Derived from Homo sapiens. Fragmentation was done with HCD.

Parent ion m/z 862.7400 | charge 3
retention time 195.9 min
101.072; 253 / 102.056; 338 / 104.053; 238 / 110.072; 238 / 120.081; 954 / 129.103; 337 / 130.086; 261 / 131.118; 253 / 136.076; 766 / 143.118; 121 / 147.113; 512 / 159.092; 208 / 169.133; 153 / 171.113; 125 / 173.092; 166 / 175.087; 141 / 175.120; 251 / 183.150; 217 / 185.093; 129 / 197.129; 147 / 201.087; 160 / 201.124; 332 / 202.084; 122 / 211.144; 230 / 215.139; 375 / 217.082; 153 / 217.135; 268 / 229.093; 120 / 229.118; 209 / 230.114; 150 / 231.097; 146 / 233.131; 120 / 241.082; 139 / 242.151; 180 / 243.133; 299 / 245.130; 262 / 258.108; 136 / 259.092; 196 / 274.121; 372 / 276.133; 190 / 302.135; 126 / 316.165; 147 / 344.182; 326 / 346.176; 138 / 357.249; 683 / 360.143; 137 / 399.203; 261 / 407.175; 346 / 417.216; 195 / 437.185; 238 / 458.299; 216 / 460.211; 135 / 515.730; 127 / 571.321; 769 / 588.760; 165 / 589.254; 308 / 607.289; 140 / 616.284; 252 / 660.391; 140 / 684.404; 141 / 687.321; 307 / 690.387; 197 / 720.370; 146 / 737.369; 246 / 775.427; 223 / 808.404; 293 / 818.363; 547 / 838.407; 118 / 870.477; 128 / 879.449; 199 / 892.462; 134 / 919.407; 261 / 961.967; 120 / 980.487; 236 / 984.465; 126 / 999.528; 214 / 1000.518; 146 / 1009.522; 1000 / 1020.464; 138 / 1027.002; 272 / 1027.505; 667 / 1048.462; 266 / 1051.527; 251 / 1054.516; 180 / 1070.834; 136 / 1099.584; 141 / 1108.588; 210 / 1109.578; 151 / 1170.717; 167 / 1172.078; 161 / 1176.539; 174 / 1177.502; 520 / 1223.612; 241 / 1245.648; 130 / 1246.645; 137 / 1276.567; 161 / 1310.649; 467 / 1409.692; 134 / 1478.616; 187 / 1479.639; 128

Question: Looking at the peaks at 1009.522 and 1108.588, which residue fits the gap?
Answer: The difference is 99.066, which corresponds to valine (V), residue mass 99.068.

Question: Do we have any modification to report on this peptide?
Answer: Yes. The peptide carries the following: deamidation on Q9.

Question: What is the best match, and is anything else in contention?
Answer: ARMQEAMTQ(deam)EVSDVFSDTTTPIK
Est. probability: 0.99

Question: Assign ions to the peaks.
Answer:
147.113	y1+
357.249	y3+
458.299	y4+
660.391	y6+
775.427	y7+
1009.522	y9+
1108.588	y10+
1223.612	y11+
1310.649	y12+
1409.692	y13+
616.284	b5+
687.321	b6+
818.363	b7+
919.407	b8+
460.211	b8++
1048.462	b9+
1177.502	b10+
589.254	b10++
1276.567	b11+
1478.616	b13+
129.103	y1-H2O+
130.086	y1-NH3+
515.730	b9-H2O++
1020.464	a9+
302.135	int(VSD)
101.072	immonium Q
102.056	immonium E
104.053	immonium M
120.081	immonium F

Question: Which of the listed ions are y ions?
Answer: y1, y3, y4, y6, y7, y9, y10, y11, y12 and y13.

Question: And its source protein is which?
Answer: Vinculin (VCL, P18206), residues 585 to 607.

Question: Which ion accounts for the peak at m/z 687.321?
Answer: The peak at m/z 687.321 is assigned to b6+, which represents the first 6 residues (ARMQEA), charge 1+.

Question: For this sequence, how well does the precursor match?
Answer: theoretical_mz=862.7402; error=-0.3 ppm.